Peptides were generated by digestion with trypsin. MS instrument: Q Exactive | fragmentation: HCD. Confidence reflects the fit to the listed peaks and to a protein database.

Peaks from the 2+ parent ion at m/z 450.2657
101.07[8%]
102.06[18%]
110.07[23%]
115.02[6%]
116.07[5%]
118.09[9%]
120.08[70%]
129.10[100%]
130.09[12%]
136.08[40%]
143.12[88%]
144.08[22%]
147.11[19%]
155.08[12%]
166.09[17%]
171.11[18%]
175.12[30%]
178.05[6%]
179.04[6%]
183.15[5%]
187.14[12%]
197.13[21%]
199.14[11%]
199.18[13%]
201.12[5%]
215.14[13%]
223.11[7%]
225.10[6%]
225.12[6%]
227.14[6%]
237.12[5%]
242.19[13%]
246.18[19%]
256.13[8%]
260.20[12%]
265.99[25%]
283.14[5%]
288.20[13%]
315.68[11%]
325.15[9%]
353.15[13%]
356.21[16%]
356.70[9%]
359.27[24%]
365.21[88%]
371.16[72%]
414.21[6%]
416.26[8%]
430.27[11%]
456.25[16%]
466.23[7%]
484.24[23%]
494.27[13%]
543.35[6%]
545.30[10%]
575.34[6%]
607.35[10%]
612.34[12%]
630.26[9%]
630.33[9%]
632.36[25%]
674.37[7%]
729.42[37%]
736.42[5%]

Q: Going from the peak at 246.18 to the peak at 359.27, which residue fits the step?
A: Difference 113.09, in line with leucine or isoleucine (L/I) (residue mass 113.08).

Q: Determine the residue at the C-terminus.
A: Valine, V.

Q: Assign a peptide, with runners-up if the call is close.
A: GIPGTDIKV
Estimated confidence: confident, 99%
Not ruled out: none

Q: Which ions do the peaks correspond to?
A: 118.09 y1, 143.12 a2, 171.11 b2, 246.18 y2, 256.13 int(PGT), 356.21 y7-H2O^2+, 356.70 y7-NH3^2+, 359.27 y3, 365.21 y7^2+, 371.16 int(PGTD), 484.24 int(PGTDI), 575.34 y5, 612.34 int(PGTDIK), 632.36 y6, 729.42 y7

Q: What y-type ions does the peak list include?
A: y1, y2, y3, y5, y6 and y7.

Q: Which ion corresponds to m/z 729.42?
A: For m/z 729.42, the assignment is y7: the last 7 residues (PGTDIKV), charge 1+.

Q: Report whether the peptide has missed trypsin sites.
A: Yes: after K8 (1 in all).